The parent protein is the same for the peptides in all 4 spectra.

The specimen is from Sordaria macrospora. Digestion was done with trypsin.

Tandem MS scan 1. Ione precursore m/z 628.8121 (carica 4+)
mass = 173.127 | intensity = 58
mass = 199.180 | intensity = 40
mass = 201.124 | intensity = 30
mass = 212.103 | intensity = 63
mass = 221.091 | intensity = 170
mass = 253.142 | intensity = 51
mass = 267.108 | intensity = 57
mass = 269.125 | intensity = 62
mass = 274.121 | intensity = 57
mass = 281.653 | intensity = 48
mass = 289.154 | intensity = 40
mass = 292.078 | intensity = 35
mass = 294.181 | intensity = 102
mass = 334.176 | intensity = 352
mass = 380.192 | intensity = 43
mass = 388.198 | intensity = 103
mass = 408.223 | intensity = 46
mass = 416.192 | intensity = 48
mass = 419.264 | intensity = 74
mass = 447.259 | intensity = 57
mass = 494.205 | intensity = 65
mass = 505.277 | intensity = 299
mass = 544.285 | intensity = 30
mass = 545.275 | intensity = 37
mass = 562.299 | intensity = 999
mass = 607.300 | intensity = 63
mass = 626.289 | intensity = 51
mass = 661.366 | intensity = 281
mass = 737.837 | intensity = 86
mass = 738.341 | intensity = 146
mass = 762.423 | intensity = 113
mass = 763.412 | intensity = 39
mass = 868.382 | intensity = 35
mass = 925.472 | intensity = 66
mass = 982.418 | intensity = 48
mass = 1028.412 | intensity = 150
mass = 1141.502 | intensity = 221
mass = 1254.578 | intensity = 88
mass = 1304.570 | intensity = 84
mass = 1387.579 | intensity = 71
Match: YGIIC[Carbamidomethyl]MEDLIHEIYTVGPNFK (high)
Peak assignments:
mass = 173.127 | intensity = 58 | ann = int(TV-CO)
mass = 199.180 | intensity = 40 | ann = ?
mass = 201.124 | intensity = 30 | ann = int(TV)
mass = 212.103 | intensity = 63 | ann = int(PN)
mass = 221.091 | intensity = 170 | ann = b2
mass = 253.142 | intensity = 51 | ann = y4++
mass = 267.108 | intensity = 57 | ann = int(HE)
mass = 269.125 | intensity = 62 | ann = int(GPN)
mass = 274.121 | intensity = 57 | ann = int(IC[Carbamidomethyl])
mass = 281.653 | intensity = 48 | ann = y5++
mass = 289.154 | intensity = 40 | ann = ?
mass = 292.078 | intensity = 35 | ann = int(C[Carbamidomethyl]M)
mass = 294.181 | intensity = 102 | ann = y2
mass = 334.176 | intensity = 352 | ann = b3
mass = 380.192 | intensity = 43 | ann = int(IHE)
mass = 388.198 | intensity = 103 | ann = ?
mass = 408.223 | intensity = 46 | ann = y3
mass = 416.192 | intensity = 48 | ann = int(GPNF)
mass = 419.264 | intensity = 74 | ann = a4
mass = 447.259 | intensity = 57 | ann = b4
mass = 494.205 | intensity = 65 | ann = ?
mass = 505.277 | intensity = 299 | ann = y4
mass = 544.285 | intensity = 30 | ann = ?
mass = 545.275 | intensity = 37 | ann = y5-NH3
mass = 562.299 | intensity = 999 | ann = y5
mass = 607.300 | intensity = 63 | ann = ?
mass = 626.289 | intensity = 51 | ann = ?
mass = 661.366 | intensity = 281 | ann = y6
mass = 737.837 | intensity = 86 | ann = b12++
mass = 738.341 | intensity = 146 | ann = b12++ isotope
mass = 762.423 | intensity = 113 | ann = ?
mass = 763.412 | intensity = 39 | ann = ?
mass = 868.382 | intensity = 35 | ann = ?
mass = 925.472 | intensity = 66 | ann = y8
mass = 982.418 | intensity = 48 | ann = ?
mass = 1028.412 | intensity = 150 | ann = ?
mass = 1141.502 | intensity = 221 | ann = ?
mass = 1254.578 | intensity = 88 | ann = ?
mass = 1304.570 | intensity = 84 | ann = ?
mass = 1387.579 | intensity = 71 | ann = ?

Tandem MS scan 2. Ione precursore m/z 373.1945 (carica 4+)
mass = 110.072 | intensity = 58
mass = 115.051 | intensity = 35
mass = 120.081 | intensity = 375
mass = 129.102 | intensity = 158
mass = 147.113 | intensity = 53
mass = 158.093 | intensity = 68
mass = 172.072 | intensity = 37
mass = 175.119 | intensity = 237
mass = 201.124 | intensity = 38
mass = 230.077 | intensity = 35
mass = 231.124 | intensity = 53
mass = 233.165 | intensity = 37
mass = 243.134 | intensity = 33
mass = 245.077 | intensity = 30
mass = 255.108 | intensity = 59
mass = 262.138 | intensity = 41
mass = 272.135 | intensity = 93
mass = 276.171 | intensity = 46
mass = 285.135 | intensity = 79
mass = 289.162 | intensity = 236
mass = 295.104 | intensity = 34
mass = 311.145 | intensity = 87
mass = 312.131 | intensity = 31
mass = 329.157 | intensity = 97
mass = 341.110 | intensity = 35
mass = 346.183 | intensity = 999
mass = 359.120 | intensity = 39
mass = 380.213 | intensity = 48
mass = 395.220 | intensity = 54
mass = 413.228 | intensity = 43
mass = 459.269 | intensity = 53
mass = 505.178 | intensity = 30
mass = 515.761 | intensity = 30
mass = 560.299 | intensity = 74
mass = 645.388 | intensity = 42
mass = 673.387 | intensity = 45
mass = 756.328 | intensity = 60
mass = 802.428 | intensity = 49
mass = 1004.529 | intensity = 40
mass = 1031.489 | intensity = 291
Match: FKHFIEGGDLGNR (high)
Peak assignments:
mass = 110.072 | intensity = 58 | ann = imm. H
mass = 115.051 | intensity = 35 | ann = int(GG)
mass = 120.081 | intensity = 375 | ann = imm. F
mass = 129.102 | intensity = 158 | ann = ?
mass = 147.113 | intensity = 53 | ann = ?
mass = 158.093 | intensity = 68 | ann = y1-NH3
mass = 172.072 | intensity = 37 | ann = int(GN)
mass = 175.119 | intensity = 237 | ann = y1
mass = 201.124 | intensity = 38 | ann = ?
mass = 230.077 | intensity = 35 | ann = int(GGD)
mass = 231.124 | intensity = 53 | ann = ?
mass = 233.165 | intensity = 37 | ann = ?
mass = 243.134 | intensity = 33 | ann = int(IE)
mass = 245.077 | intensity = 30 | ann = ?
mass = 255.108 | intensity = 59 | ann = ?
mass = 262.138 | intensity = 41 | ann = ?
mass = 272.135 | intensity = 93 | ann = y2-NH3
mass = 276.171 | intensity = 46 | ann = b2
mass = 285.135 | intensity = 79 | ann = int(HF)
mass = 289.162 | intensity = 236 | ann = y2
mass = 295.104 | intensity = 34 | ann = ?
mass = 311.145 | intensity = 87 | ann = ?
mass = 312.131 | intensity = 31 | ann = ?
mass = 329.157 | intensity = 97 | ann = y3-NH3
mass = 341.110 | intensity = 35 | ann = ?
mass = 346.183 | intensity = 999 | ann = y3
mass = 359.120 | intensity = 39 | ann = int(EGGD)
mass = 380.213 | intensity = 48 | ann = ?
mass = 395.220 | intensity = 54 | ann = b3-H2O
mass = 413.228 | intensity = 43 | ann = b3
mass = 459.269 | intensity = 53 | ann = y4
mass = 505.178 | intensity = 30 | ann = ?
mass = 515.761 | intensity = 30 | ann = ?
mass = 560.299 | intensity = 74 | ann = b4
mass = 645.388 | intensity = 42 | ann = a5
mass = 673.387 | intensity = 45 | ann = b5
mass = 756.328 | intensity = 60 | ann = ?
mass = 802.428 | intensity = 49 | ann = b6
mass = 1004.529 | intensity = 40 | ann = ?
mass = 1031.489 | intensity = 291 | ann = b9

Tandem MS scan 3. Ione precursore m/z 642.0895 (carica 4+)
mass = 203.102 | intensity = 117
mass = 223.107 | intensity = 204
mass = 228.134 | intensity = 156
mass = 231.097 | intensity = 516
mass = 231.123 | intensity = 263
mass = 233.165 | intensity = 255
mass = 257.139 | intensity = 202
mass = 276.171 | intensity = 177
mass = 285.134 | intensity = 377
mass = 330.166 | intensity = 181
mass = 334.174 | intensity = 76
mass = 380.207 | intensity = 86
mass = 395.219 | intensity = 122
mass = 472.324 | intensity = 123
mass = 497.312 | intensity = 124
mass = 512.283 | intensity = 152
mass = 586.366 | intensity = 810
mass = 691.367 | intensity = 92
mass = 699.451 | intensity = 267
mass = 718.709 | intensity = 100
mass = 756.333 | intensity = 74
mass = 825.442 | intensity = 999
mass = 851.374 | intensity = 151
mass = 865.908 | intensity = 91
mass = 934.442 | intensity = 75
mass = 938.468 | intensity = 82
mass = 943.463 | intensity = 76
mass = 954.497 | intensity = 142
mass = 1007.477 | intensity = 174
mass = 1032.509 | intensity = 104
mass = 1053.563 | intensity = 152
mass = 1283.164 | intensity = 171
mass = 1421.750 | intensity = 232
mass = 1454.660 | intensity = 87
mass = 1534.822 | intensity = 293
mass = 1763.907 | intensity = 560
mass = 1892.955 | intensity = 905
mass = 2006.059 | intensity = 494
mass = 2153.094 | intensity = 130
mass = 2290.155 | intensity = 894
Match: FKHFIEGGDLGNREEHINALIR (high)
Peak assignments:
mass = 203.102 | intensity = 117 | ann = ?
mass = 223.107 | intensity = 204 | ann = ?
mass = 228.134 | intensity = 156 | ann = int(IN)
mass = 231.097 | intensity = 516 | ann = ?
mass = 231.123 | intensity = 263 | ann = ?
mass = 233.165 | intensity = 255 | ann = ?
mass = 257.139 | intensity = 202 | ann = int(HF-CO)
mass = 276.171 | intensity = 177 | ann = b2
mass = 285.134 | intensity = 377 | ann = int(HF)
mass = 330.166 | intensity = 181 | ann = ?
mass = 334.174 | intensity = 76 | ann = ?
mass = 380.207 | intensity = 86 | ann = ?
mass = 395.219 | intensity = 122 | ann = b3-H2O
mass = 472.324 | intensity = 123 | ann = y4
mass = 497.312 | intensity = 124 | ann = ?
mass = 512.283 | intensity = 152 | ann = y13+++
mass = 586.366 | intensity = 810 | ann = y5
mass = 691.367 | intensity = 92 | ann = ?
mass = 699.451 | intensity = 267 | ann = y6
mass = 718.709 | intensity = 100 | ann = ?
mass = 756.333 | intensity = 74 | ann = ?
mass = 825.442 | intensity = 999 | ann = y14++
mass = 851.374 | intensity = 151 | ann = ?
mass = 865.908 | intensity = 91 | ann = ?
mass = 934.442 | intensity = 75 | ann = ?
mass = 938.468 | intensity = 82 | ann = y17-NH3++
mass = 943.463 | intensity = 76 | ann = ?
mass = 954.497 | intensity = 142 | ann = ?
mass = 1007.477 | intensity = 174 | ann = ?
mass = 1032.509 | intensity = 104 | ann = ?
mass = 1053.563 | intensity = 152 | ann = ?
mass = 1283.164 | intensity = 171 | ann = precursor++
mass = 1421.750 | intensity = 232 | ann = y12
mass = 1454.660 | intensity = 87 | ann = ?
mass = 1534.822 | intensity = 293 | ann = y13
mass = 1763.907 | intensity = 560 | ann = y16
mass = 1892.955 | intensity = 905 | ann = y17
mass = 2006.059 | intensity = 494 | ann = y18
mass = 2153.094 | intensity = 130 | ann = y19
mass = 2290.155 | intensity = 894 | ann = y20

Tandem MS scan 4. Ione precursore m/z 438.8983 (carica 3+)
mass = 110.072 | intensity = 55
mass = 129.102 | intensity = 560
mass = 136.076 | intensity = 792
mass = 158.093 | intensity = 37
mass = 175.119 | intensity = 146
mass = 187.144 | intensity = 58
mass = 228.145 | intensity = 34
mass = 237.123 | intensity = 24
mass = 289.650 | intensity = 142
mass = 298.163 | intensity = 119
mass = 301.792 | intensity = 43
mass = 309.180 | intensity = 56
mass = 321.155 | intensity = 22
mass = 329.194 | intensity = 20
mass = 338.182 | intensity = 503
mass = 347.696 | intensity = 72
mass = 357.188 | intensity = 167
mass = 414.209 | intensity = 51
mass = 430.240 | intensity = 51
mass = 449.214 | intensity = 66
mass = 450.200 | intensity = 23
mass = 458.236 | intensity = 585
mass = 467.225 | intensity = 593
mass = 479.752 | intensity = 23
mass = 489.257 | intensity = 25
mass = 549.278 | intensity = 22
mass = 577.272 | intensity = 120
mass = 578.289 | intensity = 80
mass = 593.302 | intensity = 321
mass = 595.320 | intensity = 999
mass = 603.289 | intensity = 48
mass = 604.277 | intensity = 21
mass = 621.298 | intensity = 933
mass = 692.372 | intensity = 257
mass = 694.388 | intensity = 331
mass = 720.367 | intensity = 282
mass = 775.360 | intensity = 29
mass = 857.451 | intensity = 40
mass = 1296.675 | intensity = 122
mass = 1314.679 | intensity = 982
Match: RAETYVKEYR (high)
Peak assignments:
mass = 110.072 | intensity = 55 | ann = ?
mass = 129.102 | intensity = 560 | ann = ?
mass = 136.076 | intensity = 792 | ann = imm. Y
mass = 158.093 | intensity = 37 | ann = y1-NH3
mass = 175.119 | intensity = 146 | ann = y1
mass = 187.144 | intensity = 58 | ann = ?
mass = 228.145 | intensity = 34 | ann = b2
mass = 237.123 | intensity = 24 | ann = ?
mass = 289.650 | intensity = 142 | ann = y4-NH3++
mass = 298.163 | intensity = 119 | ann = y4++
mass = 301.792 | intensity = 43 | ann = ?
mass = 309.180 | intensity = 56 | ann = ?
mass = 321.155 | intensity = 22 | ann = y2-NH3
mass = 329.194 | intensity = 20 | ann = a3
mass = 338.182 | intensity = 503 | ann = y2
mass = 347.696 | intensity = 72 | ann = y5++
mass = 357.188 | intensity = 167 | ann = b3
mass = 414.209 | intensity = 51 | ann = ?
mass = 430.240 | intensity = 51 | ann = a4
mass = 449.214 | intensity = 66 | ann = y3-H2O
mass = 450.200 | intensity = 23 | ann = y3-NH3
mass = 458.236 | intensity = 585 | ann = b4
mass = 467.225 | intensity = 593 | ann = y3
mass = 479.752 | intensity = 23 | ann = y7++
mass = 489.257 | intensity = 25 | ann = b8++
mass = 549.278 | intensity = 22 | ann = ?
mass = 577.272 | intensity = 120 | ann = ?
mass = 578.289 | intensity = 80 | ann = y4-NH3
mass = 593.302 | intensity = 321 | ann = a5
mass = 595.320 | intensity = 999 | ann = y4
mass = 603.289 | intensity = 48 | ann = b5-H2O
mass = 604.277 | intensity = 21 | ann = b5-NH3
mass = 621.298 | intensity = 933 | ann = b5
mass = 692.372 | intensity = 257 | ann = a6
mass = 694.388 | intensity = 331 | ann = y5
mass = 720.367 | intensity = 282 | ann = b6
mass = 775.360 | intensity = 29 | ann = ?
mass = 857.451 | intensity = 40 | ann = y6
mass = 1296.675 | intensity = 122 | ann = ?
mass = 1314.679 | intensity = 982 | ann = precursor

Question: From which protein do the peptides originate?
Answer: 60S ribosomal protein L7 (SMACR_02108, A0A8S8ZG88).

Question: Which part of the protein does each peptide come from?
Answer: RAETYVKEYR (52-61), YGIICMEDLIHEIYTVGPNFK (181-201), FKHFIEGGDLGNR (224-236), FKHFIEGGDLGNREEHINALIR (224-245).

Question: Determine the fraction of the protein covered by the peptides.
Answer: Sequence coverage is 21% (53 of 248 residues).